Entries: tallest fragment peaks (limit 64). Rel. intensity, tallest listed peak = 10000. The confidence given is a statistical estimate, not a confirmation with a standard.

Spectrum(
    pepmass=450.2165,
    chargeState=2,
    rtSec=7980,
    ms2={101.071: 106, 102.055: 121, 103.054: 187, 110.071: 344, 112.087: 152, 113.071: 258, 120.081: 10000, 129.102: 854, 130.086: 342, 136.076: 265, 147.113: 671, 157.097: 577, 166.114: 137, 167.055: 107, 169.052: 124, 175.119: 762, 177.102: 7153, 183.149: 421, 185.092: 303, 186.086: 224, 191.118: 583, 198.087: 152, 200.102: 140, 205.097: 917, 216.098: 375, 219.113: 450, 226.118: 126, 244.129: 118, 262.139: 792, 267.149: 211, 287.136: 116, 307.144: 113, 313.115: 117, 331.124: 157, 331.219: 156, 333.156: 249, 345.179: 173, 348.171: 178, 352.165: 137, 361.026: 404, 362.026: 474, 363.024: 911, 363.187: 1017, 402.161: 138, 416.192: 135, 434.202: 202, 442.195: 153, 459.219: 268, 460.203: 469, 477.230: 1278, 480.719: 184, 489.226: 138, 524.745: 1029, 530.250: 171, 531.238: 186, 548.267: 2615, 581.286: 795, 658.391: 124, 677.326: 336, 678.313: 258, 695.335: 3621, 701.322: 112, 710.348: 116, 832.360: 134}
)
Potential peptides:
  GFFANTDK (0.99)
PTMs: none; Calculated monoisotopic mass: 898.4185 Da; Intensity explained: 78%; Stretches of unproven order: G1-F2
Interpreted peaks:
- 120.081: imm(F)
- 129.102: y1-H2O
- 130.086: y1-NH3
- 147.113: y1
- 177.102: a2
- 186.086: internal AN
- 191.118: internal FA-CO
- 198.087: internal NT-H2O
- 205.097: b2
- 216.098: internal NT
- 219.113: internal FA
- 244.129: y2-H2O
- 262.139: y2
- 287.136: internal ANT
- 313.115: internal NTD-H2O
- 331.124: internal NTD
- 333.156: internal FAN
- 345.179: y3-H2O
- 348.171: y6++
- 352.165: b3
- 363.187: y3
- 402.161: internal ANTD
- 434.202: internal FANT
- 459.219: y4-H2O
- 460.203: y4-NH3
- 477.230: y4
- 531.238: y5-NH3
- 548.267: y5
- 677.326: y6-H2O
- 678.313: y6-NH3
- 695.335: y6

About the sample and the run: Sample species: Homo sapiens. Sample details: material: ejaculated spermatozoa. Digestion of the proteins employed trypsin. For these spectra the fragmentation method was HCD.